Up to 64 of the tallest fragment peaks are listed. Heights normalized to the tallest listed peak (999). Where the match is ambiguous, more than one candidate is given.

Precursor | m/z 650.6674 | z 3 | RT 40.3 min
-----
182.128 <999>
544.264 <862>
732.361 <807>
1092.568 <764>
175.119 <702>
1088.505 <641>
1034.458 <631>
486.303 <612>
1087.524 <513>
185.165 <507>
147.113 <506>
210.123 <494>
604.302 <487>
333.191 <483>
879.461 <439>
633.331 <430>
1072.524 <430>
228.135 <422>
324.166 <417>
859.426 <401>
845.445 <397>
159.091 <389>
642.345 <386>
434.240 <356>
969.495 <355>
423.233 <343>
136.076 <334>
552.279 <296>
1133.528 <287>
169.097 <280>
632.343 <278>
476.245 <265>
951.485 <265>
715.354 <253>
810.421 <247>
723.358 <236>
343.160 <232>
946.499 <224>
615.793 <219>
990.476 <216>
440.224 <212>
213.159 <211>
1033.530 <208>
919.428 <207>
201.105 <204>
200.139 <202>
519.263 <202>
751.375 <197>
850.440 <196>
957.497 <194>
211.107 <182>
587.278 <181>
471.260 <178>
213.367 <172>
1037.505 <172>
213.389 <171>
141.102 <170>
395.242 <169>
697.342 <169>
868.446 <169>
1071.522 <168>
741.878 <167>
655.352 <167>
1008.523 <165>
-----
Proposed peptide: KSPSAPFTTSTLQQE[Methyl]ASR - good
Modifications: methylation on E15 | Formula: C83H136N24O30 | Precursor error: -2.6 ppm | Matched intensity: 33% | Measured neutral mass: 1948.980 Da
Identified fragments: {"y1": 175.119, "y3": 333.191, "y4": 476.245, "y5": 604.302, "y6": 732.361, "y7": 845.445, "y7²⁺": 423.233, "y8": 946.499, "y9": 1033.530, "b5": 471.260, "y5-NH3": 587.278, "y15-H2O²⁺": 810.421, "y16-NH3²⁺": 859.426, "b11-H2O": 1087.524, "b11-NH3": 1088.505, "b11-H2O²⁺": 544.264, "internal-QE[Methyl]A": 343.160}

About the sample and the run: The sample was sourced from Maribacter sp. MAR_2009_72. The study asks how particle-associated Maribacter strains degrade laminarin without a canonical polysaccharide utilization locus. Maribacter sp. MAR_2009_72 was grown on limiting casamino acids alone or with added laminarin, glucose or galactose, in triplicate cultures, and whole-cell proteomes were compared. Experimental condition: strain: MAR_2009_72 (DSM 29384); material: cells; medium: HaHa_100V with 0.3 g/L casamino acids; treatment: galactose; dose: 2 g/L; time: harvest at OD600 0.25. Digestion protease: trypsin. Recorded with HCD fragmentation (instrument: Q Exactive HF).